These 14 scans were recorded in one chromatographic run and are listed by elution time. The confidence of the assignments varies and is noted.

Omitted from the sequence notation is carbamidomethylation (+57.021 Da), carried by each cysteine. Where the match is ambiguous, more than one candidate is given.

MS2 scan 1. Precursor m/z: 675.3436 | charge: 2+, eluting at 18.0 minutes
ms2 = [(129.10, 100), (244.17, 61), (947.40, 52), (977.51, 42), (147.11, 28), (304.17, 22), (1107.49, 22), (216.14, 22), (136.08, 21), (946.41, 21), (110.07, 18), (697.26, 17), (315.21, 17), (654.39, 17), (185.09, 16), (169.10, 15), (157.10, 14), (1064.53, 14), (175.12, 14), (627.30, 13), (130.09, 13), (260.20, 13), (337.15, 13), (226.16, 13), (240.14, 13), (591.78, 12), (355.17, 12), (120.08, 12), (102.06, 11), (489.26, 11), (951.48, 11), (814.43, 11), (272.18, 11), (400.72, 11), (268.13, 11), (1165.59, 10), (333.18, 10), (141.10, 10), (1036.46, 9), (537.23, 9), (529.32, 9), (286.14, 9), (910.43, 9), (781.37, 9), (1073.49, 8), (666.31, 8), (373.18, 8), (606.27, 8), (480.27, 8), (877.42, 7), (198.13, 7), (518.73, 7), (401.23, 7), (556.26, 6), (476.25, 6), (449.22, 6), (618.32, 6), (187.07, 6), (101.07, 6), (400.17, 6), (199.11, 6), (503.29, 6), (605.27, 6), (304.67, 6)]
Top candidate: SPTSPTYSPTSPK, highly likely, 85%
Modified residues: none; Calculated mass: 1348.6511 Da; Intensity explained: 41%; Taxon: Homo sapiens
Matched peaks:
y1-H2O+	129.10
y2+	244.17
y9+	977.51
y1+	147.11
immonium Y	136.08
b2+	185.09
a2+	157.10
y10+	1064.53
y1-NH3+	130.09
y2-H2O+	226.16
b4-H2O+	355.17
y9++	489.26
b3-H2O+	268.13
y11+	1165.59
b3+	286.14
b4+	373.18

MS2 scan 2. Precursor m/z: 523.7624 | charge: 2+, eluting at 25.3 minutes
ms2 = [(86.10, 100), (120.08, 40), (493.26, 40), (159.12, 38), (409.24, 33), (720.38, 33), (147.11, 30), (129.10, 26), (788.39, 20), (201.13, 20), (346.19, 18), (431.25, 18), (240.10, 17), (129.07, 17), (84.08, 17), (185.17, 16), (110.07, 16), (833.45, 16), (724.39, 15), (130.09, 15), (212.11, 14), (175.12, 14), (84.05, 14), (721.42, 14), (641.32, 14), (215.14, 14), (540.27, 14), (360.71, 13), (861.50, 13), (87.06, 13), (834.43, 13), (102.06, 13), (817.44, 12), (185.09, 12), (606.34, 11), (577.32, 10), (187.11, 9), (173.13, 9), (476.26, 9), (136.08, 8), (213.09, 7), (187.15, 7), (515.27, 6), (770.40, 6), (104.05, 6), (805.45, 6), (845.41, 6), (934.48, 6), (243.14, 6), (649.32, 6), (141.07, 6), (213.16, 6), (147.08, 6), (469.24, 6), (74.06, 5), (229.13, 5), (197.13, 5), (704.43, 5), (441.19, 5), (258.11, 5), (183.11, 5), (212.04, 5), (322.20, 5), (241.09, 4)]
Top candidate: DPNNIFGNR, almost certain, 99%
Modified residues: none; Calculated mass: 1045.4941 Da; Intensity explained: 33%; Taxon: Homo sapiens
Matched peaks:
immonium L/I	86.10
immonium F	120.08
y4+	493.26
y6+	720.38
y3+	346.19
y1+	175.12
immonium N	87.06
y7+	834.43
a2+	185.09
y5+	606.34
b2+	213.09
b4+	441.19

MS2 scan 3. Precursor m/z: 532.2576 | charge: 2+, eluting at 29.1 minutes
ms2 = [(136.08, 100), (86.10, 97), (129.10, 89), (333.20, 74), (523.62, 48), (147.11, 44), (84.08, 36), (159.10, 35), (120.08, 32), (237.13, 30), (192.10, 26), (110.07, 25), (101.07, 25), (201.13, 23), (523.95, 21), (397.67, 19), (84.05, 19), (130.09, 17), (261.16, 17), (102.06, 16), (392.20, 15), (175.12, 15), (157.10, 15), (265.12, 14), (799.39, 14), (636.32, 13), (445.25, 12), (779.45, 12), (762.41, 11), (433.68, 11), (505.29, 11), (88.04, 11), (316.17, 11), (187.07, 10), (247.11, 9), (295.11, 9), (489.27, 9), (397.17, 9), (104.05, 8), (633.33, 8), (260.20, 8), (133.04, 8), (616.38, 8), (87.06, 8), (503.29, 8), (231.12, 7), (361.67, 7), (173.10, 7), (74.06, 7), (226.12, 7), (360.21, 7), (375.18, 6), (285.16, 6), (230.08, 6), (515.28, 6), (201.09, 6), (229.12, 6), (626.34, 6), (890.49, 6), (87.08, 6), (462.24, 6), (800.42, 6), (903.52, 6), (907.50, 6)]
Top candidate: YTYMIMNK, highly likely, 95%
Modified residues: none; Calculated mass: 1062.4878 Da; Intensity explained: 44%; Taxon: Bos taurus
Matched peaks:
immonium Y	136.08
immonium L/I	86.10
y1-H2O+	129.10
y1+	147.11
immonium K-NH3	84.08
a2+	237.13
y1-NH3+	130.09
y2+	261.16
y3+	392.20
b2+	265.12
y6+	799.39
y4+	505.29
b2-H2O+	247.11
immonium M	104.05
immonium N	87.06
immonium T	74.06

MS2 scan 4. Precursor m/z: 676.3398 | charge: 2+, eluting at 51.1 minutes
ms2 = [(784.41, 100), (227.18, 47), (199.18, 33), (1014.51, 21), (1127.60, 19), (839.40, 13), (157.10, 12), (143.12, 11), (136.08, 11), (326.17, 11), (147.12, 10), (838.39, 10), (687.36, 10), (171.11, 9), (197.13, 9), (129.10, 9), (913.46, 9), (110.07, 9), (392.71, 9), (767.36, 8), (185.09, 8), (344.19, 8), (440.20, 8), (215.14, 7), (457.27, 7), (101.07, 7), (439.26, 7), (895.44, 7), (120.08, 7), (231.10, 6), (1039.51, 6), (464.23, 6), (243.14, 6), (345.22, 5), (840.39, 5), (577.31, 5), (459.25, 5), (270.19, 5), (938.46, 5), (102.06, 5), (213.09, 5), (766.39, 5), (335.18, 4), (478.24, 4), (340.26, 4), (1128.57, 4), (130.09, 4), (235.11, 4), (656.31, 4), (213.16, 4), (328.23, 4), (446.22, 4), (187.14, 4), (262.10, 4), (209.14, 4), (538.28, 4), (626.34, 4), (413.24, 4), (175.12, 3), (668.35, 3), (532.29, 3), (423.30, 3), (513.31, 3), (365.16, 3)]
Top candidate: SPQTVWDYVEK, more likely than not, 80%
Matched peaks:
y6+	839.40
a2+	157.10
immonium Y	136.08
y1+	147.12
y1-H2O+	129.10
b2+	185.09
immonium Q	101.07
y8+	1039.51
y7+	938.46
immonium E	102.06
y1-NH3+	130.09
y4+	538.28

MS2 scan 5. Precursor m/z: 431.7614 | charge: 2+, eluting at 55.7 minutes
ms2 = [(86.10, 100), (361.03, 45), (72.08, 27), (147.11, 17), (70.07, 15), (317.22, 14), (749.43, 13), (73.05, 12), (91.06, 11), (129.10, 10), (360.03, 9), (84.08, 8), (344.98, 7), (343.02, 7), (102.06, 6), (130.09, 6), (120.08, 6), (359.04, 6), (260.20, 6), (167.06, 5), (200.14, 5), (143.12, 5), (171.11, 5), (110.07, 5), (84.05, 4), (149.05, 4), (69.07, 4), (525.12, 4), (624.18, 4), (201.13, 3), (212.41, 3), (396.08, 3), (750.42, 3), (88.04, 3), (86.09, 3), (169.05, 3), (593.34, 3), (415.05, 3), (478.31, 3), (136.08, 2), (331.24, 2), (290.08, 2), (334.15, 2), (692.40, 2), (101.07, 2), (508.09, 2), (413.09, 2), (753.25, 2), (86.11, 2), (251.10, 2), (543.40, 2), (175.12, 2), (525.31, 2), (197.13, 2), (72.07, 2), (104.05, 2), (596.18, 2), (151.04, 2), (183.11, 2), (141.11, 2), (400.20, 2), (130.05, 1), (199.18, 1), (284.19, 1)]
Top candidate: IGVDFALK, almost certain, 99%
Modified residues: none; Calculated mass: 861.4960 Da; Intensity explained: 49%
Matched peaks:
immonium L/I	86.10
immonium V	72.08
y1+	147.11
y7+	749.43
y1-H2O+	129.10
immonium K-NH3	84.08
y1-NH3+	130.09
immonium F	120.08
y2+	260.20
a2+	143.12
b2+	171.11
immonium D	88.04
y5+	593.34
y4+	478.31
y3+	331.24
DFA internal	334.15
y6+	692.40

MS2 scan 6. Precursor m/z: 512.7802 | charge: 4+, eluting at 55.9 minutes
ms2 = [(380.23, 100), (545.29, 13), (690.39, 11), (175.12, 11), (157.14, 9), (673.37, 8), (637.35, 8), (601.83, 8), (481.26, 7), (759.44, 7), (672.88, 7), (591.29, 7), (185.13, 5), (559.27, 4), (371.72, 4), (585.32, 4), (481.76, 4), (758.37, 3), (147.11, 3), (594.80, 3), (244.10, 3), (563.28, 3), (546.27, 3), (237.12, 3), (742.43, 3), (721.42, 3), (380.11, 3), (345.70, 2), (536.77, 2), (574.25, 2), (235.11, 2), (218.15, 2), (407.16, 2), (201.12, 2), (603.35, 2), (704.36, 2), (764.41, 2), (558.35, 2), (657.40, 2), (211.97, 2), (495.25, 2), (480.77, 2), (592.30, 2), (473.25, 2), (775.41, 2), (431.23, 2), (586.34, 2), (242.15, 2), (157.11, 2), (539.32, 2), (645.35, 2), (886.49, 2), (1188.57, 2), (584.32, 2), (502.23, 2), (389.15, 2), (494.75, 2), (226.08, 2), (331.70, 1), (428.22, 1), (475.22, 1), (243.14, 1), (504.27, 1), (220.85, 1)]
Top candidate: ALENYLAALQSDPPRPHR, almost certain, 99%
Modified residues: none; Calculated mass: 2047.0599 Da; Intensity explained: 67%; Taxon: Homo sapiens
Matched peaks:
y6++	380.23
y9++	545.29
y1+	175.12
a2+	157.14
y11++	637.35
y10++	601.83
y8++	481.26
y6+	759.44
b5+	591.29
b2+	185.13
y6-NH3++	371.72
b7-NH3+	758.37
EN internal	244.10
a5+	563.28
y6-NH3+	742.43
y9-NH3++	536.77
b5-NH3+	574.25
ENY internal	407.16
b6+	704.36
b7+	775.41
LQ internal	242.15
y1-H2O+	157.11
ENY-H2O internal	389.15
EN-H2O internal	226.08
y5++	331.70
b4+	428.22

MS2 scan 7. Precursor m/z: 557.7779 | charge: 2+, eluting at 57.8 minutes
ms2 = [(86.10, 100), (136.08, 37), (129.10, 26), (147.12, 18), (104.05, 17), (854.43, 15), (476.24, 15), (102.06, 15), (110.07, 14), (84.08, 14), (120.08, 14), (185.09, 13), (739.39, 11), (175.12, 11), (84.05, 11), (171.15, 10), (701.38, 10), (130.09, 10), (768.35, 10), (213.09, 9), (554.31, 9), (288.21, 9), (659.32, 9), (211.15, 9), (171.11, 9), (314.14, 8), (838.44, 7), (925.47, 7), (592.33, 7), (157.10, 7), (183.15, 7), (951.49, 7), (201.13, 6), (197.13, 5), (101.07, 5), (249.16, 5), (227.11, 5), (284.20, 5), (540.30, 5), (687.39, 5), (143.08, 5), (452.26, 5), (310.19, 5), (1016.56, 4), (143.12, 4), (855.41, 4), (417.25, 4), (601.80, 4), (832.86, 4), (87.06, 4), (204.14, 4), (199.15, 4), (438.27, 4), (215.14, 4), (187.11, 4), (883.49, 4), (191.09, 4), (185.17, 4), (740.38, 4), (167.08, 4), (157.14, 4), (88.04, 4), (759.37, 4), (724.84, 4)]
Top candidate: YPDFNFVGR, highly likely, 90%
Modified residues: none; Calculated mass: 1113.5243 Da; Intensity explained: 20%; Taxon: Homo sapiens
Matched peaks:
immonium Y	136.08
y7+	854.43
y8++	476.24
immonium F	120.08
y6+	739.39
y1+	175.12
y5+	592.33
y8+	951.49
immonium N	87.06
immonium D	88.04

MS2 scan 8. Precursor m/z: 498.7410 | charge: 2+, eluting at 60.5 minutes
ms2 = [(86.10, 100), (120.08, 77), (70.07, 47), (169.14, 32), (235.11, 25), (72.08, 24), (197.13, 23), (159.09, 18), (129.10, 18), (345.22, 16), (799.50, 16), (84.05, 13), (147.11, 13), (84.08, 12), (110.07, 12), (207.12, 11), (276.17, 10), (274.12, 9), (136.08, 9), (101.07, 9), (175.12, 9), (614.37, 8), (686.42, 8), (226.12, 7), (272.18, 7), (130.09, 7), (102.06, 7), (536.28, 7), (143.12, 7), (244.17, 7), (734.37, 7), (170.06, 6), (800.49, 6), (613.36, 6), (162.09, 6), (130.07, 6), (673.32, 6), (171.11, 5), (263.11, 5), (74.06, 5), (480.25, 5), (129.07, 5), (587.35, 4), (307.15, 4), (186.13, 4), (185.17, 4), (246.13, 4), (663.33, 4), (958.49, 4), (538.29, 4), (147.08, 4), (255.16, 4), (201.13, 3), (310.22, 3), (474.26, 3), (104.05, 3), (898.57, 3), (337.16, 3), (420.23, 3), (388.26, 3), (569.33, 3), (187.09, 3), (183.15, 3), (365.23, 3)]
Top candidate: DFAGWLCK, more likely than not, 70%
Matched peaks:
immonium L/I	86.10
immonium F	120.08
a2+	235.11
immonium W	159.09
y1-H2O+	129.10
y1+	147.11
immonium K-NH3	84.08
y1-NH3+	130.09
y6+	734.37
b2+	263.11
y2+	307.15
y5+	663.33
y3+	420.23

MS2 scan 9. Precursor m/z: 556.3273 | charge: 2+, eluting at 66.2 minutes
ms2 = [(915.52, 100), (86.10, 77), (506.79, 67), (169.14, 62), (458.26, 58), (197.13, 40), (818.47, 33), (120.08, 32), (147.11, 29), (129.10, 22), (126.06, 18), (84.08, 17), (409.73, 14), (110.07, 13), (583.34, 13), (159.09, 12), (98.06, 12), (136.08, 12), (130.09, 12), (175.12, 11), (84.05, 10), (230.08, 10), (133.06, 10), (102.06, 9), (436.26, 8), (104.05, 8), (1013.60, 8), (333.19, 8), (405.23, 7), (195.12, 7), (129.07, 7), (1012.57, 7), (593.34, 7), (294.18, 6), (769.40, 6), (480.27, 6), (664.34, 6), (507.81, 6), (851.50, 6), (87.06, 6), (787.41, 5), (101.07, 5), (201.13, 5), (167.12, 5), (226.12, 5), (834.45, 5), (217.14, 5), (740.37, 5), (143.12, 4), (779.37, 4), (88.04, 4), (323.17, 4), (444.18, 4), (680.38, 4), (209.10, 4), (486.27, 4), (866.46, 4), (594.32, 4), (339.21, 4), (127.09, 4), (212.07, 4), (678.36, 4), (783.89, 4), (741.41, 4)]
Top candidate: VPPPQIFWK, almost certain, 99%
Modified residues: none; Calculated mass: 1110.6226 Da; Intensity explained: 72%; Taxon: Homo sapiens
Matched peaks:
y7+	915.52
immonium L/I	86.10
y8++	506.79
a2+	169.14
y7++	458.26
b2+	197.13
y6+	818.47
immonium F	120.08
y1+	147.11
y1-H2O+	129.10
immonium K-NH3	84.08
y6++	409.73
immonium W	159.09
y1-NH3+	130.09
immonium Q-NH3	84.05
PPQI internal	436.26
y2+	333.19
PP internal	195.12
y8+	1012.57
b3+	294.18
y3+	480.27
immonium Q	101.07
PP-CO internal	167.12
PQ internal	226.12
PPQ internal	323.17
PQI internal	339.21

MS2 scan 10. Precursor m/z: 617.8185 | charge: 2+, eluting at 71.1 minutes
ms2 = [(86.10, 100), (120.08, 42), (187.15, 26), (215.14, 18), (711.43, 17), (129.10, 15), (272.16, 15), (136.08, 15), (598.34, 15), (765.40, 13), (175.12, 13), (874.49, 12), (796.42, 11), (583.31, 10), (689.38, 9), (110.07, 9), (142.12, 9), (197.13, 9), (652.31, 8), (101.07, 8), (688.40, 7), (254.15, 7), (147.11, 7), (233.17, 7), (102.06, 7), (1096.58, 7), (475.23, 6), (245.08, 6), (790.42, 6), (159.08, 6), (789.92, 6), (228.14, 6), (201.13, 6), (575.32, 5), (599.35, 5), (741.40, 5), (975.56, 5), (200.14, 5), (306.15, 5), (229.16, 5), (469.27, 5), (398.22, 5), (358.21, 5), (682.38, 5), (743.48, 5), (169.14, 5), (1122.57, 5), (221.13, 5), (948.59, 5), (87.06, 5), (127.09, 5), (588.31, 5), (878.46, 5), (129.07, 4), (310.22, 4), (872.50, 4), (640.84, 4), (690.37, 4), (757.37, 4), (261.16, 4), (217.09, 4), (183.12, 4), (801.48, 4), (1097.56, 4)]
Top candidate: GSDTYIYIFR, more likely than not, 65%
Matched peaks:
immonium L/I	86.10
immonium F	120.08
y5+	711.43
immonium Y	136.08
y4+	598.34
y1+	175.12
y6+	874.49

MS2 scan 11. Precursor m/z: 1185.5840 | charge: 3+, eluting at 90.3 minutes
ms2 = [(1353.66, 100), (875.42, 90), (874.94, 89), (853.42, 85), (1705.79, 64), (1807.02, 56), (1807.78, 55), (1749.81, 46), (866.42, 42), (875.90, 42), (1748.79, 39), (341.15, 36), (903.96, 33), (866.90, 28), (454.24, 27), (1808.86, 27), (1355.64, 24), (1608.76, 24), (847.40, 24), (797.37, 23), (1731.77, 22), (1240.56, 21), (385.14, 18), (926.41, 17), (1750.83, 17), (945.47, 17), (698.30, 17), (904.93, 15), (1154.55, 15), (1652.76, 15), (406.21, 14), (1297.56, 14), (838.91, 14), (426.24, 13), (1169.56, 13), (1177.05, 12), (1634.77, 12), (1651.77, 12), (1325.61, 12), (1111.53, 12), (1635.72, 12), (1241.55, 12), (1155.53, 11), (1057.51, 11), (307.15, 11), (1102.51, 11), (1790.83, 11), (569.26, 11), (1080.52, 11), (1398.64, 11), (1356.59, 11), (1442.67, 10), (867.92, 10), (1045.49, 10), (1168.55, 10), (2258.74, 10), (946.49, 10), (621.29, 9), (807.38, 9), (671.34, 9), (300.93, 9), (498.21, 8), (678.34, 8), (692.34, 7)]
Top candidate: no confident match

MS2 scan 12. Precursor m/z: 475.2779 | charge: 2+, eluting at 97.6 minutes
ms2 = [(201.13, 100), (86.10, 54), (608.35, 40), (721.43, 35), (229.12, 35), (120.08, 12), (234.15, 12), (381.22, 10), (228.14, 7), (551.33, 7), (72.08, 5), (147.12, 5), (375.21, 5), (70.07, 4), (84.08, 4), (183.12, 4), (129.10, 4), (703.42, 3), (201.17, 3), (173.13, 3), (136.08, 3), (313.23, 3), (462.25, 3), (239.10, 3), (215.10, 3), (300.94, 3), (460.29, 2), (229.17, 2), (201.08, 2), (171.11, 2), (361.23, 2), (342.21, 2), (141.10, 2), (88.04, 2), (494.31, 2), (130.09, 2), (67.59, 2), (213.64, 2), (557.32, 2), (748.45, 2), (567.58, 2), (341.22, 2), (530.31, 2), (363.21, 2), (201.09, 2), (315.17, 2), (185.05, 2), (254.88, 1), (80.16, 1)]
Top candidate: DLLGGLFSK, almost certain, 99%
Modified residues: none; Calculated mass: 948.5280 Da; Intensity explained: 84%; Taxon: Homo sapiens
Matched peaks:
a2+	201.13
immonium L/I	86.10
y6+	608.35
y7+	721.43
b2+	229.12
immonium F	120.08
y2+	234.15
y3+	381.22
LGG internal	228.14
y5+	551.33
y1+	147.12
GGLF internal	375.21
immonium K-NH3	84.08
y1-H2O+	129.10
y7-H2O+	703.42
LG internal	171.11
b3+	342.21
a1+	88.04
y4+	494.31
y1-NH3+	130.09
y3-H2O+	363.21

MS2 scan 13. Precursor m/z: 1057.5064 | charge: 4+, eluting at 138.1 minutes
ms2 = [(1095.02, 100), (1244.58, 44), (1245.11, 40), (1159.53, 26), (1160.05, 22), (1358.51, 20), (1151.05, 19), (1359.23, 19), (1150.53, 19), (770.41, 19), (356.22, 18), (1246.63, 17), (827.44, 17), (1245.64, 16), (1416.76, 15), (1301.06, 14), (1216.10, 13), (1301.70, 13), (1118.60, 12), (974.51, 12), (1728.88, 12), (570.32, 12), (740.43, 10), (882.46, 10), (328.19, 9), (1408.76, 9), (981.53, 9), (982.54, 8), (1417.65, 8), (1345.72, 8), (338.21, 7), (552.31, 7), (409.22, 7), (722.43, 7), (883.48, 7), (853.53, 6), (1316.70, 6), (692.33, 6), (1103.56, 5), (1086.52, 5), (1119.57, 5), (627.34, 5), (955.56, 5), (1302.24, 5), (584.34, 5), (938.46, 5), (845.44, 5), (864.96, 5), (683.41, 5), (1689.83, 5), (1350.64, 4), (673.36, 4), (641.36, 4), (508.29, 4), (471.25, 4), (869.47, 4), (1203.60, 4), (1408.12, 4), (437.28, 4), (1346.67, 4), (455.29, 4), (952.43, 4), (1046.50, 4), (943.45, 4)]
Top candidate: CMDSSAAFLQGLWQHYHPGLPPPDVADMEFGPPTVNDK selected as M+2, about even, 60%
Matched peaks:
b20++	1150.53
y7+	770.41
y8+	827.44
y9+	974.51
y10+	1103.56
y10-NH3+	1086.52
y6+	673.36

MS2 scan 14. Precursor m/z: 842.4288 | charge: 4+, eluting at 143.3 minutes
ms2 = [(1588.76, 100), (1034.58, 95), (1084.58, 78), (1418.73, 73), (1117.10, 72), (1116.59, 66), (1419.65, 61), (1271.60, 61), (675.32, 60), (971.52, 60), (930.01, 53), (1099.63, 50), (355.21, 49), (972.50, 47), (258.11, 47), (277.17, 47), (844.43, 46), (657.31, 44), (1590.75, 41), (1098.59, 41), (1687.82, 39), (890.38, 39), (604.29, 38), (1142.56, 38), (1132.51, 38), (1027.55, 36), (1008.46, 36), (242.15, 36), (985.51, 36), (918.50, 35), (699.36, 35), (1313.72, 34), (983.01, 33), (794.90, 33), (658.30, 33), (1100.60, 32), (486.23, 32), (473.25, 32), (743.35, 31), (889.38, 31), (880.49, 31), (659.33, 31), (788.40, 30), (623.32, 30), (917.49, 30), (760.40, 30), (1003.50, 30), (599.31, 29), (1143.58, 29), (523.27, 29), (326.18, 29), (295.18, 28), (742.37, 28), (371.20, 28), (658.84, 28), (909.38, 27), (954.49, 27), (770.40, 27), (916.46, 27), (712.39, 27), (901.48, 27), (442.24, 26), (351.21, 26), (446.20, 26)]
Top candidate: QSSAVMALQEASEAYLVGLFEDTNLCAIHAK, highly likely, 90%
Modified residues: only the fixed ones; Calculated mass: 3365.6272 Da; Intensity explained: 25%; Taxon: Homo sapiens
Matched peaks:
y14+	1588.76
y11+	1271.60
b7+	675.32
y3+	355.21
y15++	844.43
b7-H2O+	657.31
y15+	1687.82
b6+	604.29
y10+	1142.56
y9+	1027.55
y6+	699.36
y14++	794.90
b8+	788.40
b9+	916.46

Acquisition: The sample derives from Homo sapiens. Recorded for this sample: strain: HK-2; material: cells; treatment: sodium oxalate. Digestion protease: trypsin. Mass spectrometer: Q Exactive. Fragmentation method: HCD.